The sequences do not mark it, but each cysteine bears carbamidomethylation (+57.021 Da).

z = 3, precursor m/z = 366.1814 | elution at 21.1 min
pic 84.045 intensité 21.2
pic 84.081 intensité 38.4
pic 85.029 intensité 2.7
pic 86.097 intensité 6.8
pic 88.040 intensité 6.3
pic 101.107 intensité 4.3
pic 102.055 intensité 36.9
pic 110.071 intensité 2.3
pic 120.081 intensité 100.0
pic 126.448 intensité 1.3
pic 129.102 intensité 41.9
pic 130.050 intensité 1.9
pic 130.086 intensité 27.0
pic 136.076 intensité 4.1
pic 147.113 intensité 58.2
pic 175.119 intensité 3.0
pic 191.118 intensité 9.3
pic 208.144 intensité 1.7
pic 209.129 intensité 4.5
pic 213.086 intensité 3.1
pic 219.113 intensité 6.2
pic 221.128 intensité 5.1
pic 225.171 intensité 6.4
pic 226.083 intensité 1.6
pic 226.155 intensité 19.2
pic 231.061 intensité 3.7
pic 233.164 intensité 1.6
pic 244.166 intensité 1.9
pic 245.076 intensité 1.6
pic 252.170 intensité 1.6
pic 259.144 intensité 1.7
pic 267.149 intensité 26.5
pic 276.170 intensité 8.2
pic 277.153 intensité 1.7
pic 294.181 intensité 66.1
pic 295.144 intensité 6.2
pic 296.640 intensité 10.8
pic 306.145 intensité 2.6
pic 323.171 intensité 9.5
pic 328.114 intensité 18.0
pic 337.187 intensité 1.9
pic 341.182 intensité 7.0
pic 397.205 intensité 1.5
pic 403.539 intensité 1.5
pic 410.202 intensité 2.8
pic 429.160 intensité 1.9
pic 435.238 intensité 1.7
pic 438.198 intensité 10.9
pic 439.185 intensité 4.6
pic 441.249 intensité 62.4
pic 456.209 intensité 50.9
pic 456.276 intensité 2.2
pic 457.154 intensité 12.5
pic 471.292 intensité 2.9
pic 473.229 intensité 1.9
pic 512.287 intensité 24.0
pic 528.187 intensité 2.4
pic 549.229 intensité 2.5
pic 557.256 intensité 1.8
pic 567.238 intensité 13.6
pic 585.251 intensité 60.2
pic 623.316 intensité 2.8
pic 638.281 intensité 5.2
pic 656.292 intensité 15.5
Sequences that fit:
#1 KPDDEAFFK (near certain, 99%)
Elemental formula: C51H73N11O16 | Calculated monoisotopic mass: 1095.5237 Da | Error: -1.2 ppm | Share of listed intensity explained: 92% | Source protein: Uncharacterized protein (SMACR_09701, A0A8S8ZDJ6) | Neutral mass: 1095.522 Da
Fragment ions:
y1: 147.113
y2: 294.181
y3: 441.249
y3++: 221.128
y4: 512.287
b2: 226.155
b3: 341.182
b4: 456.209
b5: 585.251
b6: 656.292
y1-H2O: 129.102
y1-NH3: 130.086
y2-H2O: 276.170
y2-NH3: 277.153
y5-H2O: 623.316
b2-H2O: 208.144
b2-NH3: 209.129
b3-H2O: 323.171
b4-H2O: 438.198
b4-NH3: 439.185
b5-H2O: 567.238
b6-H2O: 638.281
a1: 101.107
a5: 557.256
int. AF-CO: 191.118
int. PD: 213.086
int. AF: 219.113
int. DD: 231.061
int. DE: 245.076
int. FF-CO: 267.149
int. FF: 295.144
int. PDD: 328.114
int. PDDE: 457.154
imm. E-H2O: 84.045
imm. K-NH3: 84.081
imm. D: 88.040
imm. E: 102.055
imm. F: 120.081

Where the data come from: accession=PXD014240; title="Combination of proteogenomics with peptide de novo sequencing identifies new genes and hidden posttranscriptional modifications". Source species: Sordaria macrospora. The sample: strain: R19027 (wild type); genotype: wild type; genome: PRJNA391581; material: mycelium; time: 7 days; medium: BMM liquid medium; method: trypsin digestion, pH 8. The sample was digested using trypsin.